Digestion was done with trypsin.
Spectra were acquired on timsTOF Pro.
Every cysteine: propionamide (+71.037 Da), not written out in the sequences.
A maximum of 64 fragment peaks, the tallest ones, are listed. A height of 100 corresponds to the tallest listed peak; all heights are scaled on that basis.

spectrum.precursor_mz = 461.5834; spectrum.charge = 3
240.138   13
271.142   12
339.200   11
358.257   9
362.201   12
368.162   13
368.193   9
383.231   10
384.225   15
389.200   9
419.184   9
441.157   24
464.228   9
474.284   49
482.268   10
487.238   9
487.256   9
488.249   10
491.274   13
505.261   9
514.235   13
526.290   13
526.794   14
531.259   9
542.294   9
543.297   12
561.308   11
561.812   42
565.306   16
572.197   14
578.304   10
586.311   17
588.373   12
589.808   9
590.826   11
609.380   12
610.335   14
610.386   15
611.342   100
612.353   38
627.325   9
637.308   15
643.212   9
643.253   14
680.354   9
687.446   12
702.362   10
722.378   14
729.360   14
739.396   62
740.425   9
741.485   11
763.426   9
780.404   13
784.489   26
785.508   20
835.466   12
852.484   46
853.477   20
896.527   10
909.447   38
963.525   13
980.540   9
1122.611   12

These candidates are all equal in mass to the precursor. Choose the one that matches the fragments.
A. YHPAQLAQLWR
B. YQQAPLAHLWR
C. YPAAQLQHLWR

Final answer: C, YPAAQLQHLWR. b and y ions matched to peaks: 3 for A, 4 for B and 11 for C.

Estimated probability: 99%
Fragment ions:
271.142,internal AAQ
368.193,internal PAAQ
384.225,internal AAQL
474.284,y3
482.268,y7-17(2+)
514.235,b5-17
526.290,y8(2+)
526.794,y8(2+)+i
531.259,b5
561.812,y9(2+)
610.335,y10(2+)
611.342,y4
722.378,y5-17
739.396,y5
835.466,y6-17
852.484,y6
909.447,b8
963.525,y7-17
980.540,y7
1122.611,y9